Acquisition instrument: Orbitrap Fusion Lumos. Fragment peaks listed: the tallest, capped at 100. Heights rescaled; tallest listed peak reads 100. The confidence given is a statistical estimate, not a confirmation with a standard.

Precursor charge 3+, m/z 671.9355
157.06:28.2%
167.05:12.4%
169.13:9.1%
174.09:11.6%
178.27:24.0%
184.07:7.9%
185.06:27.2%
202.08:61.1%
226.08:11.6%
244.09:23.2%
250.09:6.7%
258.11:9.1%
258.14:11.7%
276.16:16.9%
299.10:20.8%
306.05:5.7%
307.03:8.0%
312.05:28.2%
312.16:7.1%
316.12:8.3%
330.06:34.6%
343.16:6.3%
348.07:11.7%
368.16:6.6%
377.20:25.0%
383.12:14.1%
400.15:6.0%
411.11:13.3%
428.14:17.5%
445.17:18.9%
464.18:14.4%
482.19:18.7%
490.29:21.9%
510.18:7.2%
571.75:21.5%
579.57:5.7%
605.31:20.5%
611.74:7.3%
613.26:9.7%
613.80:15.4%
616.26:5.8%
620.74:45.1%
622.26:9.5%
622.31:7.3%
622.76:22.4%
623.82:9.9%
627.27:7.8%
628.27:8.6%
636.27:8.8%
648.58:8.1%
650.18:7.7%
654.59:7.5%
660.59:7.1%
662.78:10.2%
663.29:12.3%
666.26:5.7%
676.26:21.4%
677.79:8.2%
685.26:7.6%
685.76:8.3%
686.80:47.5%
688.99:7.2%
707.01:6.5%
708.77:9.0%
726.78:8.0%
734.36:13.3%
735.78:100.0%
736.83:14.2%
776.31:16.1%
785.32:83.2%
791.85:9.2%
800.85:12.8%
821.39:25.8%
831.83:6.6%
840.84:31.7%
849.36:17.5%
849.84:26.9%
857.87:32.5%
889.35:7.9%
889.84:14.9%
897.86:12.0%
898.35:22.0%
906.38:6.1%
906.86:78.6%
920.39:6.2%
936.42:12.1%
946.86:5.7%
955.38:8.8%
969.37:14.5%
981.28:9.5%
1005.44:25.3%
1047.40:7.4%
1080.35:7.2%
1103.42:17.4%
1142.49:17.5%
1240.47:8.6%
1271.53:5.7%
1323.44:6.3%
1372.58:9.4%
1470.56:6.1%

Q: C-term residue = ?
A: Lysine, i.e. K.

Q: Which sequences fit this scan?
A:
  SNNEVTEHS(+79.97)DSEDLTEK - very high, 98%

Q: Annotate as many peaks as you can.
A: y(2) +EK at 276.16, y(3) +T at 377.20, y(4) +L at 490.29, y(5) +D at 605.31, y(6) +E at 734.36, y(7) +S at 821.39, y(8) +D at 936.42, y(9) +S(+79.97) at 1103.42, y(10) +H at 1240.47, y(10) 2+ at 620.74, y(11) 2+ +E at 685.26, y(12) +T at 1470.56, y(12) 2+ at 735.78, y(13) 2+ +V at 785.32, y(14) 2+ +E at 849.84, y(15) 2+ +N at 906.86, b(2) +SN at 202.08, b(3) +N at 316.12, b(4) +E at 445.17, y(2)-H2O at 258.14, y(9)-H3PO4 at 1005.44, y(10)-H3PO4 at 1142.49, y(10)-H3PO4 2+ at 571.75, y(10)-H2O 2+ at 611.74, y(11)-H3PO4 at 1271.53, y(11)-H3PO4 2+ at 636.27, y(11)-H2O 2+ at 676.26, y(12)-H3PO4 at 1372.58, y(12)-H3PO4 2+ at 686.80, y(12)-H2O 2+ at 726.78, y(13)-H2O 2+ at 776.31, y(14)-H3PO4 2+ at 800.85, y(14)-H2O 2+ at 840.84, y(15)-H3PO4 2+ at 857.87, y(15)-H2O 2+ at 897.86, y(15)-NH3 2+ at 898.35, y(16)-NH3 2+ at 955.38, b(2)-H2O at 184.07, b(2)-NH3 at 185.06, b(3)-NH3 at 299.10, b(4)-NH3 at 428.14, b(6)-H2O at 627.27, a(2) at 174.09, prec-NH3 3+ at 666.26, int NE-H2O at 226.08, int NE at 244.09, int NEV at 343.16, int TEH at 368.16, y(11) 2+ isotope at 685.76

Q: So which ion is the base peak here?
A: The ion observed at m/z 735.78 is y(12) 2+. It represents the last 12 residues (TEHSDSEDLTEK), charge 2+.

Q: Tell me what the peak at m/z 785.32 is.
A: m/z 785.32 is identified as y(13) 2+, representing the last 13 residues (VTEHSDSEDLTEK), charge 2+.

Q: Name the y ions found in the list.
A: y2, y3, y4, y5, y6, y7, y8, y9, y10, y11, y12, y13, y14 and y15.

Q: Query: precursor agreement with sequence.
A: Since the calculated m/z is 671.9355, the error works out to -0.1 ppm.